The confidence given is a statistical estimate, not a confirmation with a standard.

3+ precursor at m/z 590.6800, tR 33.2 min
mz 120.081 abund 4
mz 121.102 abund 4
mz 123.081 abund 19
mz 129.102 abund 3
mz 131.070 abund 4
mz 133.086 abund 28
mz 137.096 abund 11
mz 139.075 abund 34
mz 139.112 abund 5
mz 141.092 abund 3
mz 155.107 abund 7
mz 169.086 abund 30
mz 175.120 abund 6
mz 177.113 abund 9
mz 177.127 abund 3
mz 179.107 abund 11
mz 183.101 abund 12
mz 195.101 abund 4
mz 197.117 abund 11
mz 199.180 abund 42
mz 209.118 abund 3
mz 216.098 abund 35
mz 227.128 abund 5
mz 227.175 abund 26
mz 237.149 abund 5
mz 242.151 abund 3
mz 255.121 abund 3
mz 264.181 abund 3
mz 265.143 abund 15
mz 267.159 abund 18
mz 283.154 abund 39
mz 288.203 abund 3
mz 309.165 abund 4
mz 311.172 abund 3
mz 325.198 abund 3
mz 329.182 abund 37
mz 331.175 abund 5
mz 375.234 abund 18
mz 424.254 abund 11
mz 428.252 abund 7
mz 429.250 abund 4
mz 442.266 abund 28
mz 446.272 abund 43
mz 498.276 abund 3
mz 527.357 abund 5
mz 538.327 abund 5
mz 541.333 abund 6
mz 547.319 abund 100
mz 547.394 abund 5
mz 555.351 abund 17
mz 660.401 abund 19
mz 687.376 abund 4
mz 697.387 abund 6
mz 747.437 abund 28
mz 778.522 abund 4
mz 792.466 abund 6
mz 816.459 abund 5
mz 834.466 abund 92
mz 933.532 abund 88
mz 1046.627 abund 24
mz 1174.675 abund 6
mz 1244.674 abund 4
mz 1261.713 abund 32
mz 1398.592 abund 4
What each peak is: 175.120 y1; 199.180 LI-CO internal; 227.175 LI internal; 242.151 QI internal; 288.203 y2; 375.234 y3; 428.252 QIVS internal; 429.250 y4-NH3; 446.272 y4; 547.319 y5; 660.401 y6; 747.437 y7; 816.459 y8-H2O; 834.466 y8; 933.532 y9; 1046.627 y10; 1174.675 y11
Sequences that fit: {"(ac)-NRLIGQIVSSITASLR": 0.99}
Mods: acetylation on the N-terminus
Formula: C76H136N24O24
Bonds covered: 11 of 15

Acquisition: organism=Homo sapiens. Recorded for this sample: run type: fraction series; strain: HEK293; material: cells; fraction: 20. Fragmentation used: HCD.